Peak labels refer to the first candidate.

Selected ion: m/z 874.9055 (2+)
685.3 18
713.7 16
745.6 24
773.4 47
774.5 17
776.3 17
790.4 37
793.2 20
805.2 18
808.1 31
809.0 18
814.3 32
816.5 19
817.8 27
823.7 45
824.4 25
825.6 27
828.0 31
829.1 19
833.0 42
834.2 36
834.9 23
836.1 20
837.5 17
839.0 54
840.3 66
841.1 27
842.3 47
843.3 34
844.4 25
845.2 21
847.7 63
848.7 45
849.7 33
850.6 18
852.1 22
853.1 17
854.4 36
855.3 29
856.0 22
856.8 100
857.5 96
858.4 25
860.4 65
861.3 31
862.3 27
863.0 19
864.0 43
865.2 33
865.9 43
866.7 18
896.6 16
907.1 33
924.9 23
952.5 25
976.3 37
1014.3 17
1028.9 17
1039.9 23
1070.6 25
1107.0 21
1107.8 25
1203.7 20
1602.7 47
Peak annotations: y7 (773.4), y7 iso1 (774.5), b6 (776.3), y8 (860.4), y8 iso1 (861.3), parent-H2O²⁺ (865.9), b8 (976.3), b14 (1602.7)
Assignment: (pyro)-QFLDEC(cam)LSSDDPLVK - 0.90
Chemical formula: C76H117N17O28S; Calculated monoisotopic mass: 1747.7975 Da; Precursor mass error: -0.6 ppm

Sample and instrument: Proteins were cut into peptides with trypsin. Fragmentation mode: CID. Expect fragment mass errors of up to 0.5 m/z.